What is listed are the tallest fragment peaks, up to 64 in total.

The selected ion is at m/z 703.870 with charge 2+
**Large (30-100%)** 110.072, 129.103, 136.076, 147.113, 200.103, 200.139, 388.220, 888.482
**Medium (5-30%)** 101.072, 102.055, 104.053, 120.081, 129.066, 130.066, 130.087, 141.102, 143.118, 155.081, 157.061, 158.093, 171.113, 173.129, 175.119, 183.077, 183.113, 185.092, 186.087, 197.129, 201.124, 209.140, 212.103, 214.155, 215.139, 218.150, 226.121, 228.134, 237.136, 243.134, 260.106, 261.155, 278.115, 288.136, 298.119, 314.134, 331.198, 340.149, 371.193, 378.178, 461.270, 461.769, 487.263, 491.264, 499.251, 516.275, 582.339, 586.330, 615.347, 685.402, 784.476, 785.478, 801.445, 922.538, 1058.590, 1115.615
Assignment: AGYGGLSVSVQGPSK, 99%
PTMs: none
Formula: C61H99N17O21
Theoretical neutral mass: 1405.7201 Da
Explained intensity: 39%
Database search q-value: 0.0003
Source protein: Calponin-homology (CH) domain-containing protein (fln-1, U4PBJ9)
Location: 1689-1703
Residues whose order the peaks leave open: A1-G2, G5-L6, V8-S9, P13-S14
Interpreted peaks: [(136.076, "imm. Y"), (129.103, "y1-H2O"), (147.113, "y1"), (888.482, "y9"), (388.220, "y4"), (130.087, "y1-NH3"), (1115.615, "y12"), (499.251, "y5-NH3"), (228.134, "GGL internal"), (371.193, "y4-NH3"), (331.198, "y3"), (1058.590, "y11"), (101.072, "a2"), (615.347, "y6"), (801.445, "y8"), (278.115, "GYG internal"), (129.066, "b2"), (516.275, "y5")]

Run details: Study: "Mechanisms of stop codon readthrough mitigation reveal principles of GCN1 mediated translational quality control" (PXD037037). Species in the dataset: Caenorhabditis elegans and Homo sapiens. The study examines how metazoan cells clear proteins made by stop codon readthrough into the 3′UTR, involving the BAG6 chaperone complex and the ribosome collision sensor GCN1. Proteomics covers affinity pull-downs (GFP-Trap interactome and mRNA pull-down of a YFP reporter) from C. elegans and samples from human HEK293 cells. Proteins were proteolysed with trypsin. Acquired on Q Exactive HF with HCD.